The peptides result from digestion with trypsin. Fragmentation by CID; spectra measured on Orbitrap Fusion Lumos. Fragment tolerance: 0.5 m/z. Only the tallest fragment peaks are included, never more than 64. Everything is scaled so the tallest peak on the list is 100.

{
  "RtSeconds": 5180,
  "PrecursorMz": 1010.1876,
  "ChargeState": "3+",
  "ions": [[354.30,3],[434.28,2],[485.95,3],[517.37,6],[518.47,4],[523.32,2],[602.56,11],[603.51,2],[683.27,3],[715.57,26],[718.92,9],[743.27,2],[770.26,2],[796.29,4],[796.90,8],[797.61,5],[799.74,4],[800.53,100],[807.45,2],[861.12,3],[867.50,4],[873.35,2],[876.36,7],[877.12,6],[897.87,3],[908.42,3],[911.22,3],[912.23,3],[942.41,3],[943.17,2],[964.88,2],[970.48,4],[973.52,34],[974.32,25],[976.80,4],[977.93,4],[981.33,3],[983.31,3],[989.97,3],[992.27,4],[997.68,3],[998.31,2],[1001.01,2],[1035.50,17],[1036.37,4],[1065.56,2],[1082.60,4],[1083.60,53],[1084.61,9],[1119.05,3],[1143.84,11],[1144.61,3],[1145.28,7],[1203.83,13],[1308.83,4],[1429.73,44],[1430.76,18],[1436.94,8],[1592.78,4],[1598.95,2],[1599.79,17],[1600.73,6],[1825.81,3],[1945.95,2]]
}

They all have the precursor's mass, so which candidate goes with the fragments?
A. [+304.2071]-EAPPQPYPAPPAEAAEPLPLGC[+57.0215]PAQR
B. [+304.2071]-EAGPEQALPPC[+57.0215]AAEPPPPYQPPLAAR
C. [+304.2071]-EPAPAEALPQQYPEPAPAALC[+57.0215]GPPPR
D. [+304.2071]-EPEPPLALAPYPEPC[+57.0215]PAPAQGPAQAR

C fits best. Compare the matched b and y ions: 3 for A, 4 for B, 24 for C and 1 for D.

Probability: 99%
Ions assigned: 523.32 = y5, 683.27 = y6, 867.50 = y8, 1035.50 = y10, 1203.83 = y12, 1429.73 = y14, 715.57 = y14(2+), 1592.78 = y15, 796.90 = y15(2+), 861.12 = y16(2+), 1945.95 = y18, 973.52 = y18(2+), 434.28 = b1, 970.48 = b7, 1083.60 = b8, 1308.83 = b10, 1436.94 = b11, 718.92 = b11(2+), 1599.79 = b12, 800.53 = b12(2+), 997.68 = b16(2+), 602.56 = b3 or y12(2+), 1036.37 = y10 M+1, 1084.61 = b8 M+1, 1430.76 = y14 M+1, 1600.73 = b12 M+1